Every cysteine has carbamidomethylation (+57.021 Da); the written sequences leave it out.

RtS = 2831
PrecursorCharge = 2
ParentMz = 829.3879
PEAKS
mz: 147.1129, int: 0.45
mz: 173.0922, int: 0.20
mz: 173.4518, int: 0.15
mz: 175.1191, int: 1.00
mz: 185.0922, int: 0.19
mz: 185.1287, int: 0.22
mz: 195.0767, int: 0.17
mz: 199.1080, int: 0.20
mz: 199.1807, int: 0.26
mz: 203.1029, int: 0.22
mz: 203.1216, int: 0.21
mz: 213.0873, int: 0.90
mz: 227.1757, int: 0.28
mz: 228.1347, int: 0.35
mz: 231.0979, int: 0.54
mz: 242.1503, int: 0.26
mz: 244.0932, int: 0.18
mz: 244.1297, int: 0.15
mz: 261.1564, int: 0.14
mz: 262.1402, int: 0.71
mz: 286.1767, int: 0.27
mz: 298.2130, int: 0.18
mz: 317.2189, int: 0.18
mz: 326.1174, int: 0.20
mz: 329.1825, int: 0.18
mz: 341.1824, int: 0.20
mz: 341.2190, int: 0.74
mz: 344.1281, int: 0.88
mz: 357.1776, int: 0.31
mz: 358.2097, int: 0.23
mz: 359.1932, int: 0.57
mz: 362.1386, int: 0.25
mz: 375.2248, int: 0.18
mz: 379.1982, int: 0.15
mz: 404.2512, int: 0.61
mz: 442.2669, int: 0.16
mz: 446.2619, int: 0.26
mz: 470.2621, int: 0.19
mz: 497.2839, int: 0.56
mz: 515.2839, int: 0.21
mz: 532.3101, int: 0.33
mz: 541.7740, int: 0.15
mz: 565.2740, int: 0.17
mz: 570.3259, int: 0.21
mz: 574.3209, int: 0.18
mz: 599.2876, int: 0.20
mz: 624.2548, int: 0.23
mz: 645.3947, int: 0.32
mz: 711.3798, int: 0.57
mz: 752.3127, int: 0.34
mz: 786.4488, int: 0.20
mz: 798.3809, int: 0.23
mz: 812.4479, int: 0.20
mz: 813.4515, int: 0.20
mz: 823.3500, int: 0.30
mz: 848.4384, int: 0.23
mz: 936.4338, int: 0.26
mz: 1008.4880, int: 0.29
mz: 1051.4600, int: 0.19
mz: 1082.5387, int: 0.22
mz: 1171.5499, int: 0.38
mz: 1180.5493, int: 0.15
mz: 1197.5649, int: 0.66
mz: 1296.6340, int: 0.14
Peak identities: 147.1129 y1 +K | 262.1402 y2 +D | 375.2248 y3 +I | 446.2619 y4 +A | 574.3209 y5 +Q | 711.3798 y6 +H | 848.4384 y7 +H | 1082.5387 y9 +SF | 541.7740 y9^2 | 1197.5649 y10 +N[Deamidated] | 599.2876 y10^2 | 1296.6340 y11 +V | 231.0979 b2 +ET | 362.1386 b3 +M | 244.1297 y2-H2O | 1180.5493 y10-NH3 | 213.0873 b2-H2O | 344.1281 b3-H2O | 203.1029 a2
Best match: ETMVN[Deamidated]SFHHQAIDK (moderate) or ETMVN[Deamidated]SFHHQALDK (very weak)
Mass alone cannot separate the I and L versions.
Observed mass: 1656.761 Da

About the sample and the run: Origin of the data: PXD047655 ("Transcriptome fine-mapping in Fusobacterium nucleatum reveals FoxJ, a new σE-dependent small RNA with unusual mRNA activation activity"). Organism(s): Fusobacterium nucleatum subsp. nucleatum ATCC 23726. Digest: trypsin. The fragmentation method was HCD, and the measurements were made on Orbitrap Fusion.